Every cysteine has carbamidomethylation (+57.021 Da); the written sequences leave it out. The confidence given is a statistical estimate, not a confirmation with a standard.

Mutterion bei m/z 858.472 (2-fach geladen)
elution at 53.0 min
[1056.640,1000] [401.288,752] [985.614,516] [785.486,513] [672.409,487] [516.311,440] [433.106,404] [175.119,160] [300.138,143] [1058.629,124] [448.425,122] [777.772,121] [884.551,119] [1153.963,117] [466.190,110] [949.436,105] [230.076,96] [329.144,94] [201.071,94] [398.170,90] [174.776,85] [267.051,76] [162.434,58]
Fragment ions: 175.12 y1, 401.29 y3, 516.31 y4, 672.41 y6, 785.49 y7, 884.55 y8, 985.61 y9, 1056.64 y10, 201.07 b2-H2O, 300.14 b3-H2O, 230.08 int DN, 329.14 int VDN
Likeliest peptide: MSVDNLATVIGVN[+0.9840]LIR (0.99)
From protein: Rho GTPase-activating protein 25 (ARHGAP25, P42331)
Neutral mass: 1714.929 Da

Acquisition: Derived from Homo sapiens. The enzyme used for digestion was trypsin. The fragments were produced by HCD.